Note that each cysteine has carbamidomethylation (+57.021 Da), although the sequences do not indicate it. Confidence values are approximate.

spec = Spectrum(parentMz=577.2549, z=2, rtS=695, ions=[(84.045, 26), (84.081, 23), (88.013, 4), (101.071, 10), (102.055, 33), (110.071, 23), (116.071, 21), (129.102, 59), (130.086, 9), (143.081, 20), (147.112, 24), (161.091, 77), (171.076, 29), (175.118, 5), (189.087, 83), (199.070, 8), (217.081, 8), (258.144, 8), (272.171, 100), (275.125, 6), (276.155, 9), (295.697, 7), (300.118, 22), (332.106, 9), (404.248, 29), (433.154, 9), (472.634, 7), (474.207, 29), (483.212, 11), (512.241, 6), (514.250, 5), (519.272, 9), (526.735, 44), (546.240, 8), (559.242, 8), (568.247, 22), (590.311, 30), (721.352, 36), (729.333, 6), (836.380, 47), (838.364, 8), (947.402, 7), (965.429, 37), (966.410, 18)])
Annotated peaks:
147.112: y1
276.155: y2
404.248: y3
519.272: y4
590.311: y5
721.352: y6
836.380: y7
965.429: y8
483.212: y8++
526.735: y9++
189.087: b2
433.154: b4
129.102: y1-H2O
130.086: y1-NH3
258.144: y2-H2O
947.402: y8-H2O
474.207: y8-H2O++
171.076: b2-H2O
300.118: b3-H2O
161.091: a2
568.247: p-H2O++
199.070: SE-H2O internal
217.081: SE internal
332.106: SED internal
84.045: imm E-H2O
84.081: imm K-NH3
102.055: imm E
Matches:
#1 TSEDMADKEK (confident, 99%)
Elemental formula: C45H76N12O21S | Calculated monoisotopic mass: 1152.4969 Da | Mass error: -1.4 ppm | Share of listed intensity explained: 74% | From protein: Biorientation of chromosomes in cell division protein 1-like 1 (BOD1L1, Q8NFC6) | Precursor neutral mass: 1152.495 Da

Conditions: Taxon: Homo sapiens. Experimental condition: strain: K562; treatment: none (nuclear proteome); extract: nuclear extract, FASP digest; method: label-free, UPS2 spike-in. The peptides result from digestion with trypsin. Ion dissociation was performed by HCD.